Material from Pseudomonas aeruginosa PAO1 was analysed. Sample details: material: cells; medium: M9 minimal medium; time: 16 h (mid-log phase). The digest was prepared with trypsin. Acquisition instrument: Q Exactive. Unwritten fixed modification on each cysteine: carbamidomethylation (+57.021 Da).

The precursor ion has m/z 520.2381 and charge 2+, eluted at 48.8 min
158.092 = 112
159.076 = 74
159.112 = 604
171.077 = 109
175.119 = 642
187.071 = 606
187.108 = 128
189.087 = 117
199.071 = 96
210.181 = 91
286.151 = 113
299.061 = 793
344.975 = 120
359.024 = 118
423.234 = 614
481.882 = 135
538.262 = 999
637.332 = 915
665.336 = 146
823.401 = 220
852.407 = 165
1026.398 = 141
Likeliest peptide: ESGEVDTFR - 99%
Mods: none
Theoretical neutral mass: 1038.4618 Da
Matched intensity: 62%
Bond coverage: 5 of 8
Source protein: L-aspartate oxidase (nadB, Q51363)
Residues: 188-196
Protein's organism: Pseudomonas aeruginosa
Precursor neutral mass: 1038.462 Da
Stretches of unproven order: E1-S2, G3-E4, T7-F8
Peak annotations:
175.119 y1
423.234 y3
538.262 y4
637.332 y5
823.401 y7
158.092 y1-NH3
199.071 b2-H2O
189.087 a2
159.076 internal GE-CO
187.071 internal GE